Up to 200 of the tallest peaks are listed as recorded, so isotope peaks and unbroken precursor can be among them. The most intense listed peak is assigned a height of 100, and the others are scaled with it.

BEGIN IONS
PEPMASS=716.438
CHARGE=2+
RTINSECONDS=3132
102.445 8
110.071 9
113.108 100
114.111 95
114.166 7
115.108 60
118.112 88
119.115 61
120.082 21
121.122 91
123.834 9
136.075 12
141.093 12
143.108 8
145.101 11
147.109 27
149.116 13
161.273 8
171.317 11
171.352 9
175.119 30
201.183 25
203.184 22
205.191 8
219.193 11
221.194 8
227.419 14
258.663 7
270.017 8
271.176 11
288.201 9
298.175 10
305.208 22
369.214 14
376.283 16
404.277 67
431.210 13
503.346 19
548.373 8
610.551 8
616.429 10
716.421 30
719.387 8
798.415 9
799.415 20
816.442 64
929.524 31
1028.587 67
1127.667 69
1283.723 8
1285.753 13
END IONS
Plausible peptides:
#1 [+304.2054]-VVLPSLAC[+57.0215]LR 0.98
PTMs: an iTRAQ 8-plex tag on the N-terminus and carbamidomethylation on C8 | Explained intensity: 68% | Precursor neutral mass: 1430.861 Da | Residues whose order the peaks leave open: S5-C8
Ion assignments:
* 113.11 = reporter ion
* 114.11 = reporter ion
* 121.12 = reporter ion
* 118.11 = reporter ion
* 1028.59 = y9+
* 404.28 = b1+
* 816.44 = y7+
* 119.12 = reporter ion
* 115.11 = reporter ion
* 929.52 = y8+
* 175.12 = y1+
* 799.42 = y7-NH3+
* 503.35 = b2+
* 376.28 = a1+
* 369.21 = PSLA internal
* 431.21 = y3-NH3+
* 271.18 = y2-NH3+
* 298.18 = LPS internal
* 616.43 = b3+
* 288.20 = y2+
* 798.42 = y7-H2O+
* 719.39 = y6+

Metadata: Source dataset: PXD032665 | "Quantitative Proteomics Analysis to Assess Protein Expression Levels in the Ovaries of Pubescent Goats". Sample: Capra hircus. The study compares ovarian protein abundance between prepubertal and pubertal goats of an indigenous breed to find proteins linked to puberty onset. Left ovaries from three prepubertal and three pubertal goats were labelled with iTRAQ, pooled and analysed together by LC-MS/MS. Recorded for this sample: strain: Anhui white goat; material: ovary; itraq mix: prepubertal and pubertal ovaries. Proteins were digested with trypsin. Run on Q Exactive HF.